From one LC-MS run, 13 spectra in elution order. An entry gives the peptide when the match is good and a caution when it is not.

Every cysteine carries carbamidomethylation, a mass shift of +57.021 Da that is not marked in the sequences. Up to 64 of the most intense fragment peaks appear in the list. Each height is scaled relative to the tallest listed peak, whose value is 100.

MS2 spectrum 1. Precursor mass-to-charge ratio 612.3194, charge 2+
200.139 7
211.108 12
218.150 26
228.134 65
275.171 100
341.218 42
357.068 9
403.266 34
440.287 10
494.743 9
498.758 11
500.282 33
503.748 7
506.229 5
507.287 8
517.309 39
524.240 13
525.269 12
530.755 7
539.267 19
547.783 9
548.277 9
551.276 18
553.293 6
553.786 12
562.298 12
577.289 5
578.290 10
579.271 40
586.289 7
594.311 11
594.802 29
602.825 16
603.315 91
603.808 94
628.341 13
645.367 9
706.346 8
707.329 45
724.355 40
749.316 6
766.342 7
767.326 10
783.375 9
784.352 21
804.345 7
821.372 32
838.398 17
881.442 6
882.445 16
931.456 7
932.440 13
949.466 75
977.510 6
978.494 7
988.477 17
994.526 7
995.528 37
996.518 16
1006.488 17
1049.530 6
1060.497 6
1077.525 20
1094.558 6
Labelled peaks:
- 200.139: a2
- 211.108: b2-NH3
- 218.150: y2
- 228.134: b2
- 275.171: y3
- 341.218: b3
- 403.266: y4
- 440.287: b4
- 494.743: b9-H2O(2+)
- 498.758: y9(2+)
- 500.282: y5-NH3
- 503.748: b9(2+)
- 517.309: y5
- 530.755: b10-NH3(2+)
- 539.267: b10(2+)
- 551.276: a5
- 553.786: y10-H2O(2+)
- 579.271: b5
- 603.315: precursor-H2O(2+)
- 603.808: precursor-NH3(2+)
- 628.341: y6-NH3
- 645.367: y6
- 707.329: b6
- 766.342: y7-H2O
- 767.326: y7-NH3
- 784.352: y7
- 804.345: b7-NH3
- 821.372: b7
- 931.456: b8-H2O
- 932.440: b8-NH3
- 949.466: b8
- 978.494: y9-H2O
- 988.477: b9-H2O
- 1006.488: b9
- 1049.530: a10
- 1060.497: b10-NH3
- 1077.525: b10
Match: VQLVDQNKGAK + an aluminium ion in place of three protons (+23.958 Da) (site open)
Estimated confidence: 0.90

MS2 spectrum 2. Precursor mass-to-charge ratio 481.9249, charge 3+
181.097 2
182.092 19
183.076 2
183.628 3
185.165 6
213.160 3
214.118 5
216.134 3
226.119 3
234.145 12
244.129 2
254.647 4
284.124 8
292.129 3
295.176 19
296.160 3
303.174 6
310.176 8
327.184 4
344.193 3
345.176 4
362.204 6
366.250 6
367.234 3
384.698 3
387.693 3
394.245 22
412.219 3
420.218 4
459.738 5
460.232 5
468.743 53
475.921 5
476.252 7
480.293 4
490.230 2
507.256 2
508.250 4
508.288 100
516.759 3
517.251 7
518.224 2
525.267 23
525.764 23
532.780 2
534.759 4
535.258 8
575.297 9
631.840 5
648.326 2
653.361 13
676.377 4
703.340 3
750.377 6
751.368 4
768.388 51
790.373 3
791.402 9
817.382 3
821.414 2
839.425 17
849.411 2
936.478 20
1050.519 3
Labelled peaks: -
Match: unknown

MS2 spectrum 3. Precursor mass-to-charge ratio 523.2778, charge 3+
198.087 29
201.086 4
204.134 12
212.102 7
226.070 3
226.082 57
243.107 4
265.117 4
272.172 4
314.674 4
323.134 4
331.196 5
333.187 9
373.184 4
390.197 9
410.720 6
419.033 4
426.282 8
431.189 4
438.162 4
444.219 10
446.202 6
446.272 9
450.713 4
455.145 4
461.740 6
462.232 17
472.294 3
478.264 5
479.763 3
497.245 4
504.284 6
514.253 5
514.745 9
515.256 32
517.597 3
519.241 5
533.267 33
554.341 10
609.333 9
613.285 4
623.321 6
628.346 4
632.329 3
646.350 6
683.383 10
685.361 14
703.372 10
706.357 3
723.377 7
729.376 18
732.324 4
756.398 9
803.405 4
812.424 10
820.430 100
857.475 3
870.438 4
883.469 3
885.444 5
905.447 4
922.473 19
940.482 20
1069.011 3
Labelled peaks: -
Match: no confident match

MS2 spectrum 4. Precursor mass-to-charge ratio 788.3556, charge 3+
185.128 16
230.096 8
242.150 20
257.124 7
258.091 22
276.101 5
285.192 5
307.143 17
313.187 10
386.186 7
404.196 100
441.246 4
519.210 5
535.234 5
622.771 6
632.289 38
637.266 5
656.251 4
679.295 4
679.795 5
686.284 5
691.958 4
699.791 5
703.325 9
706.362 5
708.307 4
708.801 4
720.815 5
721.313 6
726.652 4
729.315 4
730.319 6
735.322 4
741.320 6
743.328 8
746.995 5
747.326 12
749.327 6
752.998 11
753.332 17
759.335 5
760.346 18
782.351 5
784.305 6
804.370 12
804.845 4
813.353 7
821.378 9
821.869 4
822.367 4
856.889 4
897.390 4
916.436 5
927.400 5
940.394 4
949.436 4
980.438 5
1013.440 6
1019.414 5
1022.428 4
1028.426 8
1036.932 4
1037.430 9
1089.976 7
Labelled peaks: -
Match: not identified

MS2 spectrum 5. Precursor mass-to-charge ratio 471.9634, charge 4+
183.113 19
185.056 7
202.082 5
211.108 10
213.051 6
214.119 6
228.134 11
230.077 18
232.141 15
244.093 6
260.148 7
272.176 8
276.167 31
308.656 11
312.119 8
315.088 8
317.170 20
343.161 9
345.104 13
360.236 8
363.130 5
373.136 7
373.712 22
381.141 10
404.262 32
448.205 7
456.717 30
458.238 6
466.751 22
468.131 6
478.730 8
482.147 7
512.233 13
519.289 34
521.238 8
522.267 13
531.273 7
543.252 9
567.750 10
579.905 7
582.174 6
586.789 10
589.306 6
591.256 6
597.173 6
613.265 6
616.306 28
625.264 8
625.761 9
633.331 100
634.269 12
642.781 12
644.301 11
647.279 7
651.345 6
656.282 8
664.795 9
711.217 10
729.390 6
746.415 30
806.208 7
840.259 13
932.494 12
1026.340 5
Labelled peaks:
- 202.082: ND-CO internal
- 211.108: b2-NH3
- 214.119: VN internal
- 228.134: b2
- 230.077: ND internal
- 244.093: NE internal
- 260.148: y4(2+)
- 276.167: y2
- 308.656: y5-NH3(2+)
- 317.170: y5(2+)
- 343.161: b3
- 373.136: NEE internal
- 373.712: y6(2+)
- 404.262: y3
- 458.238: y7-NH3(2+)
- 466.751: y7(2+)
- 468.131: NDD(al)V internal
- 482.147: b4
- 519.289: y4
- 522.267: y8-H2O(2+)
- 531.273: y8(2+)
- 586.789: y9-H2O(2+)
- 591.256: y14(3+)
- 616.306: y5-NH3
- 633.331: y5
- 644.301: y10-NH3(2+)
- 729.390: y6-NH3
- 746.415: y6
- 932.494: y7
Match: LNDDVNEEWINDKTR with an aluminium ion in place of three protons (+23.958 Da); the site is not settled
Estimated confidence: 0.90

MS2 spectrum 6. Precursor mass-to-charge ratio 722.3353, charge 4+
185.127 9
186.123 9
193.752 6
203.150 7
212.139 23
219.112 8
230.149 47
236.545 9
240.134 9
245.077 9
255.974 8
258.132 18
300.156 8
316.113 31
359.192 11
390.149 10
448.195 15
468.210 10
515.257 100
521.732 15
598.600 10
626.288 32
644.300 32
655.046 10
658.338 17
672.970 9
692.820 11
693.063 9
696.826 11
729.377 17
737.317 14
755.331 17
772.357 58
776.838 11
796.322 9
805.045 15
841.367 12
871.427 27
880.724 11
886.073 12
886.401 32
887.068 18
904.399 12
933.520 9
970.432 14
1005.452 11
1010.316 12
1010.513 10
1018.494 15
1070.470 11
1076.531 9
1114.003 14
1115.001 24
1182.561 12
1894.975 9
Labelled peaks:
- 185.127: AI internal
- 212.139: b2-H2O
- 219.112: AF internal
- 230.149: b2
- 245.077: ED internal
- 258.132: y4(2+)
- 300.156: DAI internal
- 316.113: EDA internal
- 359.192: b3
- 515.257: y4
- 626.288: y5-H2O
- 644.300: y5
- 658.338: b6
- 729.377: b7
- 755.331: y6-NH3
- 772.357: y6
- 805.045: y20(3+)
- 871.427: y7
- 886.401: y22(3+)
- 970.432: y15(2+)
- 1018.494: y8
- 1070.470: y17-H2O(2+)
- 1076.531: b10
- 1115.001: y18(2+)
Match: TKEDAIAFAEKQGYEYFVQEPNER, carrying an aluminium ion in place of three protons (+23.958 Da) at an undetermined site
Estimated confidence: 0.90

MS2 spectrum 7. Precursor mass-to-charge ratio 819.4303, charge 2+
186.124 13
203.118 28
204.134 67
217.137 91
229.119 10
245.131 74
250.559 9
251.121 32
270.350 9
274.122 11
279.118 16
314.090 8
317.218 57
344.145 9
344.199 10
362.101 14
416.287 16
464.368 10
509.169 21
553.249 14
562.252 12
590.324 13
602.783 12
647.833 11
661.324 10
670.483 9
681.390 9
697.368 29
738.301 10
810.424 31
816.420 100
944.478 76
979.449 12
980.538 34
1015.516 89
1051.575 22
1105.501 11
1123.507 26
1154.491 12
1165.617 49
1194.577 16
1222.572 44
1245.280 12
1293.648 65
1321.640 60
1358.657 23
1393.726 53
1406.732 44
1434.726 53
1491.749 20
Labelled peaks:
- 186.124: y2-H2O
- 204.134: y2
- 217.137: a2
- 229.119: VE internal
- 245.131: b2
- 317.218: y3
- 344.199: b3
- 416.287: y4
- 647.833: y13(2+)
- 697.368: y14(2+)
- 810.424: y8
- 979.449: b9
- 980.538: y10
- 1051.575: y11
- 1105.501: b11-H2O
- 1123.507: b11
- 1165.617: y12
- 1194.577: a12
- 1222.572: b12
- 1293.648: a13
- 1321.640: b13
- 1393.726: y14
- 1406.732: a14
- 1434.726: b14
- 1491.749: b15
Match: MIVENAGLEGSVVIGK, carrying a sodium ion in place of a proton (+21.982 Da) at an undetermined site
Estimated confidence: 0.90

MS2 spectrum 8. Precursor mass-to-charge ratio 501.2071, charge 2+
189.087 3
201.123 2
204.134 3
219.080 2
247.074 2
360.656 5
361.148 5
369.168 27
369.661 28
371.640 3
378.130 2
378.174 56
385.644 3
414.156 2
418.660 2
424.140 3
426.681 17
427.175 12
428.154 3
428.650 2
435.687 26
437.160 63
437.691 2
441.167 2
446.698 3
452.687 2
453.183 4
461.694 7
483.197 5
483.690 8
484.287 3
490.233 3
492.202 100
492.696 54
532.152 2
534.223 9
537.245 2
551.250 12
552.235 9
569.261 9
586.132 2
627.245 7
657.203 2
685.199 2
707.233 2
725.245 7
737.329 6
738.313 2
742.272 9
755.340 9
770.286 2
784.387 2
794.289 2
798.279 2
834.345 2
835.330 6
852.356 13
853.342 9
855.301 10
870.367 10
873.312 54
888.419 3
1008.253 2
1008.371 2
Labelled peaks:
- 204.134: y2
- 219.080: a2
- 247.074: b2
- 369.168: y6-H2O(2+)
- 369.661: y6-NH3(2+)
- 378.174: y6(2+)
- 426.681: y7-H2O(2+)
- 427.175: y7-NH3(2+)
- 435.687: y7(2+)
- 492.202: precursor-H2O(2+)
- 492.696: precursor-NH3(2+)
- 551.250: y5-H2O
- 552.235: y5-NH3
- 569.261: y5
- 586.132: b4
- 657.203: a5
- 685.199: b5
- 737.329: y6-H2O
- 738.313: y6-NH3
- 755.340: y6
- 770.286: a6
- 798.279: b6
- 852.356: y7-H2O
- 853.342: y7-NH3
- 855.301: b7
- 870.367: y7
Match: MDWDVLGK with a calcium ion in place of two protons (+37.947 Da) (unlocalised)
Estimated confidence: 0.90

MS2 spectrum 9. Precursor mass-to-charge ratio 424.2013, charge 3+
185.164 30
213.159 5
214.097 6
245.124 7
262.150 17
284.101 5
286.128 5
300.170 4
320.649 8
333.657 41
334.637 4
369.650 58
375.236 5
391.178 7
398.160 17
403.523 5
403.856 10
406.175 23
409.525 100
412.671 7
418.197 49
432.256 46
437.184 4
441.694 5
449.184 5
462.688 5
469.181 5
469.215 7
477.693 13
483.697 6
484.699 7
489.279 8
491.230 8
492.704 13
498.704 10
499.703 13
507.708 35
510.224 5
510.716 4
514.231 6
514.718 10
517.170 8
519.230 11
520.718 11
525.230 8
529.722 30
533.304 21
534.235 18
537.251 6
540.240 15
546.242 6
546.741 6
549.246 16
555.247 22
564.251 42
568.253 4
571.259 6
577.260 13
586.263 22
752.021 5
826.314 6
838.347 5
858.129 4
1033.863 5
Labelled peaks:
- 185.164: a2
- 213.159: b2
- 245.124: y2-NH3
- 262.150: y2
- 334.637: y6-H2O(2+)
- 375.236: y3
- 391.178: y9(3+)
- 418.197: precursor-H2O(3+)
- 432.256: y4
- 520.718: y8-H2O(2+)
- 529.722: y8(2+)
- 533.304: y5
- 577.260: y9-H2O(2+)
- 586.263: y9(2+)
Match: VLWWDTGLSR with a calcium ion in place of two protons (+37.947 Da); the site is not settled
Estimated confidence: 0.90

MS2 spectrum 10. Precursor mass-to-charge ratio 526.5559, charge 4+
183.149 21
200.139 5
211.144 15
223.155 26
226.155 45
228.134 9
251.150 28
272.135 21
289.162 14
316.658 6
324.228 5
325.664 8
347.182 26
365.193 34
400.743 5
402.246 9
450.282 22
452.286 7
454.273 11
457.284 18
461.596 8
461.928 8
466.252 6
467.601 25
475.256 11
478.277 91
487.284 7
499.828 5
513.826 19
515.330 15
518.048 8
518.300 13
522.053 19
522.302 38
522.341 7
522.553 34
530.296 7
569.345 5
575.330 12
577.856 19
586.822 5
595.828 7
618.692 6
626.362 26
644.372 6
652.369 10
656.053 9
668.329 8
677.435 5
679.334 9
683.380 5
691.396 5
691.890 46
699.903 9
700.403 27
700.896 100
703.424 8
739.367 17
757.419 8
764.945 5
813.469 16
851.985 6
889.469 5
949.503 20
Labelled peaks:
- 183.149: LP-CO internal
- 200.139: IN-CO internal
- 211.144: LP internal
- 223.155: a2
- 226.155: PK internal
- 228.134: IN internal
- 251.150: b2
- 272.135: y2-NH3
- 289.162: y2
- 324.228: PIL internal
- 325.664: y5-H2O(2+)
- 347.182: b3-H2O
- 365.193: b3
- 400.743: b7(2+)
- 402.246: y3
- 450.282: a4
- 452.286: PILQ internal
- 457.284: b8(2+)
- 466.252: y8-H2O(2+)
- 475.256: y8(2+)
- 478.277: b4
- 513.826: b9(2+)
- 515.330: y4
- 522.053: precursor-H2O(4+)
- 522.302: precursor-NH3(4+)
- 522.553: precursor-NH3(4+) M+1
- 530.296: b14(3+)
- 569.345: b10-NH3(2+)
- 575.330: b5
- 577.856: b10(2+)
- 586.822: y10-H2O(2+)
- 595.828: y10(2+)
- 652.369: y11(2+)
- 656.053: y17(3+)
- 668.329: y5
- 677.435: PKPILQ internal
- 691.890: y12-H2O(2+)
- 700.896: y12(2+)
- 703.424: b6
- 739.367: y6
- 764.945: y13(2+)
- 813.469: y14(2+)
- 949.503: y8
Match: HINLPKPILQPLAELINR with an aluminium ion in place of three protons (+23.958 Da) (unlocalised)
Estimated confidence: 0.90

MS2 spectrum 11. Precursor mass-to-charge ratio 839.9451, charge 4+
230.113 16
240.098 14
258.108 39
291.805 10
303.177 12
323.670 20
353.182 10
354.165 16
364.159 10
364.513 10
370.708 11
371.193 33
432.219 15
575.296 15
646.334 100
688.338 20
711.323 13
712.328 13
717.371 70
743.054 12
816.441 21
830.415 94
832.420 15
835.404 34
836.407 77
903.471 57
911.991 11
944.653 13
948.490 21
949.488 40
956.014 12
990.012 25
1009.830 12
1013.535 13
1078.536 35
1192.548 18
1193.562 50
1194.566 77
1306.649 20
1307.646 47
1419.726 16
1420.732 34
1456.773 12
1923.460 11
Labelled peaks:
- 323.670: y5(2+)
- 646.334: y5
- 717.371: y6
- 816.441: y7
- 903.471: y8
- 956.014: b19(2+)
Match: LKPPFPAAVGLFGCPSTVANVETVSVAPTICR isolated at M+1
Estimated confidence: 0.60
Runners-up: other [0.40]

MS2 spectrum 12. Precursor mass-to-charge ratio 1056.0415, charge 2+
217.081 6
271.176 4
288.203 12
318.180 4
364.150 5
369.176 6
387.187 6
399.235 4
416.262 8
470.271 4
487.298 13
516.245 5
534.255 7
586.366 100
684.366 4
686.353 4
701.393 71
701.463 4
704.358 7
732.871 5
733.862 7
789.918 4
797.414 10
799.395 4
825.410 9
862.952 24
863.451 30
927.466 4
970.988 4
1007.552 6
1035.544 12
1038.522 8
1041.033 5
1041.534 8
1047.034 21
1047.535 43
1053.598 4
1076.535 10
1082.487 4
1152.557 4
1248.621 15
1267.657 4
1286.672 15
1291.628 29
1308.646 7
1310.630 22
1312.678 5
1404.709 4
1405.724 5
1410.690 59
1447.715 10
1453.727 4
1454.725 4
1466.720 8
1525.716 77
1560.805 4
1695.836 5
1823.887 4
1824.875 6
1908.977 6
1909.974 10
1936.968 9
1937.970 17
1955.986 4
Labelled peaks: -
Match: unassigned

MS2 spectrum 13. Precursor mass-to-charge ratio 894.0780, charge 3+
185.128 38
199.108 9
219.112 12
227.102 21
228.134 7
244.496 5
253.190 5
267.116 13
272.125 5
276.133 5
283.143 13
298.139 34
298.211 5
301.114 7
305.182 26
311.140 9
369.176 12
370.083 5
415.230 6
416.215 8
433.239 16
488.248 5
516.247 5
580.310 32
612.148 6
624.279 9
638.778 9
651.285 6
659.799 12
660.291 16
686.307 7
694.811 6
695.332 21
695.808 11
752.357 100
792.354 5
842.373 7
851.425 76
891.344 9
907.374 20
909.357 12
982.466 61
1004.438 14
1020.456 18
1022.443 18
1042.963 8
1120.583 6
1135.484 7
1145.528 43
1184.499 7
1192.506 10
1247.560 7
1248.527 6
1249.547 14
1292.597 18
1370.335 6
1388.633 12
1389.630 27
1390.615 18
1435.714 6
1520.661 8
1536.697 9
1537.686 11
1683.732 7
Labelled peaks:
- 185.128: b2
- 199.108: PE-CO internal
- 219.112: AF internal
- 227.102: PE internal
- 228.134: LN internal
- 272.125: EAA internal
- 276.133: FQ internal
- 283.143: FY-CO internal
- 298.139: PEA internal
- 298.211: b3
- 305.182: y3
- 311.140: FY internal
- 369.176: PEAA internal
- 415.230: y4-H2O
- 416.215: y4-NH3
- 433.239: y4
- 516.247: PEAAF internal
- 580.310: y5
- 660.291: b7-NH3
- 695.332: y6
- 752.357: y7
- 792.354: b8
- 851.425: y8
- 907.374: b9
- 982.466: y9
- 1020.456: b10
- 1022.443: y19-NH3(2+)
- 1145.528: y10
- 1292.597: y11
- 1388.633: b14
Match: AILNGEGDDLPEAAFYMVGDFQSAK + a sodium ion in place of a proton (+21.982 Da) (site open)
Estimated confidence: 0.90

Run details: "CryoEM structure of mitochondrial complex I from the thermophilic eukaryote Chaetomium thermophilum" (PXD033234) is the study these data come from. The sample under study is from Thermochaetoides thermophila. Experimental condition: material: purified mitochondrial complex I. The protein sample was treated with trypsin for digestion. Instrument: Orbitrap Fusion Lumos (fragmentation by HCD).